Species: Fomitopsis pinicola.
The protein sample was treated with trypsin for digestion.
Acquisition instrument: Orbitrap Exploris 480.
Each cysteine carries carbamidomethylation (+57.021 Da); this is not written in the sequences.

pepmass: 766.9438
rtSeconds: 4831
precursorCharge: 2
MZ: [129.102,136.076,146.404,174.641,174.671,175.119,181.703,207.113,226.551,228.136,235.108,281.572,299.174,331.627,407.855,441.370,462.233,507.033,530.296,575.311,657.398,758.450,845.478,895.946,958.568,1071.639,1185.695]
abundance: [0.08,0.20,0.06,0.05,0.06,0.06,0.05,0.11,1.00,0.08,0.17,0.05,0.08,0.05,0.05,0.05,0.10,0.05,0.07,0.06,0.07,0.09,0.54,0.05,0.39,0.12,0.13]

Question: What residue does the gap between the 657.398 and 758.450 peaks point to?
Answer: The two peaks differ by 101.052; this matches threonine (T), residue mass 101.048.

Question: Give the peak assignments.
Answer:
- 845.48: y8
- 958.57: y9
- 136.08: imm(Y)
- 235.11: b2
- 1185.70: y11
- 1071.64: y10
- 207.11: a2
- 462.23: b4
- 758.45: y7
- 228.14: int LN
- 657.40: y6
- 575.31: b5
- 175.12: y1

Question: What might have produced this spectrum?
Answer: {"YALNLISTAQVIAR": "99%"}

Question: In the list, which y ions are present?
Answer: y1, y6, y7, y8, y9, y10 and y11.